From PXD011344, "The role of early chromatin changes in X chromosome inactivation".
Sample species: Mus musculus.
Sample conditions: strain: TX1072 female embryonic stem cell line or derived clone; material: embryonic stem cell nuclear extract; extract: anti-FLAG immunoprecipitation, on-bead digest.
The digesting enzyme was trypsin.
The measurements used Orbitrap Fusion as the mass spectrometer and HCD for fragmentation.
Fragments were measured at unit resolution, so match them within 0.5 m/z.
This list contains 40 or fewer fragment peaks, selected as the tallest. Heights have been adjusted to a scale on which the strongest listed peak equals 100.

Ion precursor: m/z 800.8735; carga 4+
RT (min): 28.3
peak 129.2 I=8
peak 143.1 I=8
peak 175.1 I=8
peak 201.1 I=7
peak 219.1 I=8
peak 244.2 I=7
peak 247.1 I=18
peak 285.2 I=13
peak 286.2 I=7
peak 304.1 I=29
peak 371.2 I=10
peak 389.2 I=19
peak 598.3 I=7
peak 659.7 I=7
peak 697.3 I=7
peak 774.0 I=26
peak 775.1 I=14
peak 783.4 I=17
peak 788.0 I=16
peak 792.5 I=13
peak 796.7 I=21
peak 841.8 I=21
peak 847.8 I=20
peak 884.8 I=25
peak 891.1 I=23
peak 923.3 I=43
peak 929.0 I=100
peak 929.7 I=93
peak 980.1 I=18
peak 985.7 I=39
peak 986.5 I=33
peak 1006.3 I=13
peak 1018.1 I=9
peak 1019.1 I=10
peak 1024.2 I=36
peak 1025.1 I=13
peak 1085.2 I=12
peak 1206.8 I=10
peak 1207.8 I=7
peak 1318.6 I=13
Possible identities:
- MDGIDEQNESAHTLLGGGKDNEVTEEQRK (fairly confident)
PTMs: none | Molecular formula: C129H210N40O53S | Error: -1.2 ppm | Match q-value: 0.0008 | From protein: Centromere-associated protein E (Cenpe, Q6RT24) | Measured neutral mass: 3199.465 Da | Order taken from the database: D5-Q7, N8-E9, S10-A11, H12-L15, G16-R28
Peak annotations: 774.0 y14++ | 1006.3 y18++ | 1085.2 y20++ | 1206.8 y22++ | 929.0 y25+++ | 985.7 y27+++ | 1024.2 y28+++ | 247.1 b2 | 304.1 b3 | 1019.1 b28+++ | 129.2 y1-H2O | 285.2 y2-H2O | 219.1 a2 | 389.2 a4 | 884.8 b17++ or y24-H2O+++ | 796.7 precursor-H2O++++